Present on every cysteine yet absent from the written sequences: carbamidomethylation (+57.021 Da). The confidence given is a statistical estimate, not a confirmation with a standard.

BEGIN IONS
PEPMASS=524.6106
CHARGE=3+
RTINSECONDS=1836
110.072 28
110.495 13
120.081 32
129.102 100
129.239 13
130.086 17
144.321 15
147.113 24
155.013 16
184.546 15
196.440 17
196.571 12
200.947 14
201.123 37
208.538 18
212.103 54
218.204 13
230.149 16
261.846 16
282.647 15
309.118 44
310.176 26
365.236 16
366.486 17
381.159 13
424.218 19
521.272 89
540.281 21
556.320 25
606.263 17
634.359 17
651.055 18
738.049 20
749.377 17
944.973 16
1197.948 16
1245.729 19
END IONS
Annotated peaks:
129.102 → y1-H2O
130.086 → y1-NH3
147.113 → y1
310.176 → y2
424.218 → y3
521.272 → y4
634.359 → y5
749.377 → y6
ID: IKPNAGNGADLPNYK
Confidence in the match: probable
Also possible: nothing close
Modified residues: none; Elemental formula: C69H110N20O22; Monoisotopic mass: 1570.8104 Da; Error: -0.2 ppm; Matched intensity: 34%; Backbone bonds with an ion: 6 of 14; Protein match: Nuclear migration protein nudC (NUDC, A0A671UTP3); Position in protein: 162-176; Organism: Sparus aurata

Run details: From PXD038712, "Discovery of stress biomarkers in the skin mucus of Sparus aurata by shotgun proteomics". organism=Sparus aurata. Experimental condition: material: skin mucus; treatment: hypoxia. Digestion of the proteins employed trypsin. The measurements were made on Q Exactive.